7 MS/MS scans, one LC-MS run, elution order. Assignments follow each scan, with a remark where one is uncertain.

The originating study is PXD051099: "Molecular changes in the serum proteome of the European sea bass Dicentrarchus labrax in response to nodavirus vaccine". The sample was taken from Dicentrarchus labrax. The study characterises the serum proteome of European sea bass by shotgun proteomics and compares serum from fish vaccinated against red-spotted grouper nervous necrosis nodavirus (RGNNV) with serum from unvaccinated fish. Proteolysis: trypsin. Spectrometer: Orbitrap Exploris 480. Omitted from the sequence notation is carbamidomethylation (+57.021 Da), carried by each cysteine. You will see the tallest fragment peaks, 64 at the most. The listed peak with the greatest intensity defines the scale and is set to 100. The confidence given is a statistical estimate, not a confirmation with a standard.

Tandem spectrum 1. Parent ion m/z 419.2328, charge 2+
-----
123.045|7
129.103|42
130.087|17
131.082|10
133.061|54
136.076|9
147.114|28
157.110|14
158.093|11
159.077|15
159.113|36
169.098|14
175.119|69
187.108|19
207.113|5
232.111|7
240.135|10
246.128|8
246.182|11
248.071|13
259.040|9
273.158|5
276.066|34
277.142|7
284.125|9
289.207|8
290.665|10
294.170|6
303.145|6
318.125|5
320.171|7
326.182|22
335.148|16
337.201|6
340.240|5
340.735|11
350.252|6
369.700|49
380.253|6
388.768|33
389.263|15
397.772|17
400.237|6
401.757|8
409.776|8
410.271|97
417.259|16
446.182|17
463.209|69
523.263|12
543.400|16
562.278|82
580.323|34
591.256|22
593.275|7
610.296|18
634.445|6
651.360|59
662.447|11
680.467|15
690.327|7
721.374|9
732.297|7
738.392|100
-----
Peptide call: VSAYNRK
How sure: 0.85
Ions assigned: y6+ (738.392) | y5+ (651.360) | y6++ (369.700) | y1-H2O+ (129.103) | a2+ (159.113) | y4+ (580.323) | y1+ (147.114) | y5++ (326.182) | b2+ (187.108) | y1-NH3+ (130.087) | y3+ (417.259) | b2-H2O+ (169.098) | b3-H2O+ (240.135) | y4++ (290.665) | immonium Y (136.076)

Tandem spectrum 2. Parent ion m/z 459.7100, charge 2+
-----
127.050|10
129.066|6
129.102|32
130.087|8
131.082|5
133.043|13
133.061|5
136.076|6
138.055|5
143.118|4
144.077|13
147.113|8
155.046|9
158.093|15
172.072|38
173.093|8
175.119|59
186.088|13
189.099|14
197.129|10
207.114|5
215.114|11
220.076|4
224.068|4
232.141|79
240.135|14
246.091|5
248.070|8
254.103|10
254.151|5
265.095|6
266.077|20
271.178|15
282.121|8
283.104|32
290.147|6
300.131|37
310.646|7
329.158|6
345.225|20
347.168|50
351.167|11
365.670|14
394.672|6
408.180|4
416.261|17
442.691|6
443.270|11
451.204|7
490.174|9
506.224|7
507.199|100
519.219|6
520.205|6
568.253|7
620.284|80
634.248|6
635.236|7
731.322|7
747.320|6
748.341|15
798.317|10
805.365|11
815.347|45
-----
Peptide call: no confident match

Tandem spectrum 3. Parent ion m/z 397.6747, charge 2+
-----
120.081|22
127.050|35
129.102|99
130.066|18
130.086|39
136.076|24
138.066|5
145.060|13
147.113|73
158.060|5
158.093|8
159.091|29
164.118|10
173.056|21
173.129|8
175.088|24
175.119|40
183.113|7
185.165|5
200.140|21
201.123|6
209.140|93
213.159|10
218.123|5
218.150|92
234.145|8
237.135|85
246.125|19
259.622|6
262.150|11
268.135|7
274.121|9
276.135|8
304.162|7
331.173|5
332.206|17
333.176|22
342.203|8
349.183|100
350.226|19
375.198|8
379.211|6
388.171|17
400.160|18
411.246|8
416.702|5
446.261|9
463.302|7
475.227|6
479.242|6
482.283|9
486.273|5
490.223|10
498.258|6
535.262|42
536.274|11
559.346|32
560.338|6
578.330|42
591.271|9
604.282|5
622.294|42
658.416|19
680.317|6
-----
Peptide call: DGSSCLR
How sure: 0.30
Ions assigned: y5+ (622.294) | y4+ (535.262) | y1+ (175.119) | b2+ (173.056) | a2+ (145.060) | y1-NH3+ (158.093) | y4++ (268.135) | y4-NH3++ (259.622) | y5-H2O+ (604.282)
Looks chimeric with: HVIIDAK/2 at m/z 398.24, with y1+ (147.113) | y2+ (218.150) | b2+ (237.135) | y3+ (333.176) | y4+ (446.261) | b4+ (463.302) | y5+ (559.346) | b5+ (578.330)

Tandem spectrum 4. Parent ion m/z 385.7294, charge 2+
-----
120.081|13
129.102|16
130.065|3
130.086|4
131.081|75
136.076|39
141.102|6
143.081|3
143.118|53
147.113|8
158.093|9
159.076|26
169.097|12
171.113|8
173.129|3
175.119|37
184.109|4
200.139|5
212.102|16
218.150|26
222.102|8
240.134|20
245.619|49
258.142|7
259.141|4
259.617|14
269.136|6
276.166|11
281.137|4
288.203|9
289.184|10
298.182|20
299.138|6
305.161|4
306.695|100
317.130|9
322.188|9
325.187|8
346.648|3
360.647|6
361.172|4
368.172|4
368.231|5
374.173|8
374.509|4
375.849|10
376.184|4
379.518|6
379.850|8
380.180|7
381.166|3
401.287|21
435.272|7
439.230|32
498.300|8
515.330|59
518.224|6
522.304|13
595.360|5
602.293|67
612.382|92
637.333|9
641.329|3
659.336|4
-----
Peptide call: SAPNLLR
How sure: 0.85
Ions assigned: y5++ (306.695) | y5+ (612.382) | a2+ (131.081) | y4+ (515.330) | y1+ (175.119) | b2+ (159.076) | y3+ (401.287) | y5-NH3++ (298.182) | internal-PN (212.102) | internal-AP (169.097) | y1-NH3+ (158.093) | y2+ (288.203) | y4-NH3+ (498.300) | internal-PNL (325.187) | internal-AP-CO (141.102) | y5-NH3+ (595.360) | internal-PN-CO (184.109)

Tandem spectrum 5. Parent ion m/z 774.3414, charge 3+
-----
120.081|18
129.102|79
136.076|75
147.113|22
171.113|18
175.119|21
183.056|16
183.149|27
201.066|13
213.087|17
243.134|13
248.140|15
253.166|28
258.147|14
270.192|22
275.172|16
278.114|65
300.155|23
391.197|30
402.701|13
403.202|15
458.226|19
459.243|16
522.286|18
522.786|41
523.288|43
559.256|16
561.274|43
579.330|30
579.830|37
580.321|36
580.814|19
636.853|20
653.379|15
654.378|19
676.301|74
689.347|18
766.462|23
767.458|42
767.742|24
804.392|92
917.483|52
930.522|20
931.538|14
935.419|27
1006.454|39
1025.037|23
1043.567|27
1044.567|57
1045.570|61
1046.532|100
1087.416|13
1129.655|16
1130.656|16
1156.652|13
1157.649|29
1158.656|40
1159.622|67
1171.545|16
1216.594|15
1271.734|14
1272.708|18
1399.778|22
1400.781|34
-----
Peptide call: none found

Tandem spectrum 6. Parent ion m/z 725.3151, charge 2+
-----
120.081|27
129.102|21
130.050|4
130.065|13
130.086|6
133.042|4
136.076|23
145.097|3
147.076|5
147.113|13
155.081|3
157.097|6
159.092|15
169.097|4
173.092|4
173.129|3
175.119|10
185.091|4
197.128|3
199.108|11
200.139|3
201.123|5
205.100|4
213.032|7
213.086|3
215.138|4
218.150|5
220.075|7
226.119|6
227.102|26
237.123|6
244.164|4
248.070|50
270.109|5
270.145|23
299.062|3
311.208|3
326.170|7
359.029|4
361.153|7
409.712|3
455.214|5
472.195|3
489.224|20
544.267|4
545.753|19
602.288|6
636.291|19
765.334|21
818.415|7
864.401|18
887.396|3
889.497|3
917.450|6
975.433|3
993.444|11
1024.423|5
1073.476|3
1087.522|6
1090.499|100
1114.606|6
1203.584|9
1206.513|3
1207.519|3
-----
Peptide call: unidentified
Some peaks fit a peptide that may have been co-isolated: SCLPEVEFPCGR/2 at m/z 725.83, with y1+ (175.119) | b2+ (248.070) | b3+ (361.153) | y4+ (489.224) | y5+ (636.291) | y6+ (765.334) | y7+ (864.401) | y8+ (993.444) | y9+ (1090.499) | y10+ (1203.584)

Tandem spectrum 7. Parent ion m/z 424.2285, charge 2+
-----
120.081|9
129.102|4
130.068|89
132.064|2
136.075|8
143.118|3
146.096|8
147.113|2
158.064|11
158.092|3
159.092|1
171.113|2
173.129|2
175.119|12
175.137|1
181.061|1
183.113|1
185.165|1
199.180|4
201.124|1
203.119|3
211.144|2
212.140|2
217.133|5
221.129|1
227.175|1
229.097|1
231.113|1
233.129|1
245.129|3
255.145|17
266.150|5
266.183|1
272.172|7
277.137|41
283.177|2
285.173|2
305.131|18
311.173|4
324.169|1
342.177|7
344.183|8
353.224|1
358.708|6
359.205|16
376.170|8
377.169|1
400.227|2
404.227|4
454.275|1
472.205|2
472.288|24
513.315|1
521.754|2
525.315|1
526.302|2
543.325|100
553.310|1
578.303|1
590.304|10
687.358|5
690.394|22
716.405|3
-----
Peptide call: unidentified